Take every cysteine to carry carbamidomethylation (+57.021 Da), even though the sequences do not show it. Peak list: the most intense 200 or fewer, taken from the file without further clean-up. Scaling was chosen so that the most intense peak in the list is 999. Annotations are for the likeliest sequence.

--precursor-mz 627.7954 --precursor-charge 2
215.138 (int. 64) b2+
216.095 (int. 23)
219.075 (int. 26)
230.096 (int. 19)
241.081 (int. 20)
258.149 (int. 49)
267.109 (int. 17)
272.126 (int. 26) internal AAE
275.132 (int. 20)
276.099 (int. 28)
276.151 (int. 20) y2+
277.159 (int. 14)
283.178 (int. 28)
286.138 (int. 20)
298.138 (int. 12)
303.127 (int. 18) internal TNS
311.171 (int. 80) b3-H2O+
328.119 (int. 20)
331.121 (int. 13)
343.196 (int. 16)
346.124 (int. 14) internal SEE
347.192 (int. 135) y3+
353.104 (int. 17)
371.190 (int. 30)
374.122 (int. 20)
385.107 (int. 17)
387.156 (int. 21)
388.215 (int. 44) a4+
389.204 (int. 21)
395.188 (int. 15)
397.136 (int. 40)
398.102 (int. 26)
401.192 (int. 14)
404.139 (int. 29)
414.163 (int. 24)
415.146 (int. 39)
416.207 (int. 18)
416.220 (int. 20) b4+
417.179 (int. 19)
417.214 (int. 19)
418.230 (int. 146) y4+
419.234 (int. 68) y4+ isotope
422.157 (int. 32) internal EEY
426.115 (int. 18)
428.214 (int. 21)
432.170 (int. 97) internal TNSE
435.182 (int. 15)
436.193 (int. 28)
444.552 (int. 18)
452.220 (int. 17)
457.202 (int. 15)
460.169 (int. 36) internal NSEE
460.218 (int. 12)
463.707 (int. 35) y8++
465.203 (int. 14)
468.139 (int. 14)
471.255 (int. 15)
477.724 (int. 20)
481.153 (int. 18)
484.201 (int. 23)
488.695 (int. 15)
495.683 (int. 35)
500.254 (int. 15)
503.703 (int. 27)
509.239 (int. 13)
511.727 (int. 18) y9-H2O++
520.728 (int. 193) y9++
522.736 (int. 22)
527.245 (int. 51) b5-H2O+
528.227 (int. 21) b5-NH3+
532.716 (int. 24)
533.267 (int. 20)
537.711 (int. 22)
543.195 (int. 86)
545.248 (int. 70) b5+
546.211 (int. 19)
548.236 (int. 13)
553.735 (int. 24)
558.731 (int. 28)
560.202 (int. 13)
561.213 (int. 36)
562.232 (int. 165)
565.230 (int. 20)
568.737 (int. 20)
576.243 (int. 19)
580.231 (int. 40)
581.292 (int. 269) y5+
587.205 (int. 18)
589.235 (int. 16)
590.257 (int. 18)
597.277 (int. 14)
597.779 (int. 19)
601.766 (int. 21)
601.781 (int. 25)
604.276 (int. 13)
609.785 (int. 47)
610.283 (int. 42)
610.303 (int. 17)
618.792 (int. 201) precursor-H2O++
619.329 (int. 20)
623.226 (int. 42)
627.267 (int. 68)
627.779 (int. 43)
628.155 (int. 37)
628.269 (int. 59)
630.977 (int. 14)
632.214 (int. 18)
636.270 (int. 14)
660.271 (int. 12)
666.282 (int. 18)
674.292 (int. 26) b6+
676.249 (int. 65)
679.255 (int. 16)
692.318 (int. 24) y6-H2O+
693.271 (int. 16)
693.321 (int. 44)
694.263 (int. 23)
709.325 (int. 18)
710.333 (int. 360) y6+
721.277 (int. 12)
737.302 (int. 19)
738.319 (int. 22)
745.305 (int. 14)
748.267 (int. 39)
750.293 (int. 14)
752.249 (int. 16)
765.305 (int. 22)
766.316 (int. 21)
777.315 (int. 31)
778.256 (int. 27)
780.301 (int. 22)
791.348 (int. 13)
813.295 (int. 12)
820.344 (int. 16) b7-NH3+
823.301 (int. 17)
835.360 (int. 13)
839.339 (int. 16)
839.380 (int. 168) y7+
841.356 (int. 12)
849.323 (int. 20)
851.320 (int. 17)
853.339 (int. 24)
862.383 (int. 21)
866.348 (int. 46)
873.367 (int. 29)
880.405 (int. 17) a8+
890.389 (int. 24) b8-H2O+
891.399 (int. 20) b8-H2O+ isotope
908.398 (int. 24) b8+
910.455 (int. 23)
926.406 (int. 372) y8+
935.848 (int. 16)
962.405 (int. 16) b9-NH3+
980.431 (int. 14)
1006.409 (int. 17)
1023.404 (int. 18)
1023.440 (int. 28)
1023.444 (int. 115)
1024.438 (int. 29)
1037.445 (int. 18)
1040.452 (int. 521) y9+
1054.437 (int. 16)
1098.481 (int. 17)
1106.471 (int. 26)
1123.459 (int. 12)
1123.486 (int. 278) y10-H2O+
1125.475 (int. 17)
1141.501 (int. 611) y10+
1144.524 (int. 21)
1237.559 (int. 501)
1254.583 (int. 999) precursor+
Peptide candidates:
1. ITNSEEYAAEK (very high, 99%)
Modified residues: none
Backbone bonds with an ion: 9 of 10
Species: Saccharomyces cerevisiae
Stretches of unproven order: E10-K11

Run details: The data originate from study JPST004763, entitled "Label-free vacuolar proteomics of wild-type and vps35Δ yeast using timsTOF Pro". Organism of origin: Saccharomyces cerevisiae. Isolated vacuoles digested with the iST kit; label-free DDA-PASEF on a timsTOF Pro; searched against UniProt yeast with PEAKS Studio X at 1% FDR. Protease for the digest: trypsin. Tandem mass spectra were obtained on timsTOF Pro.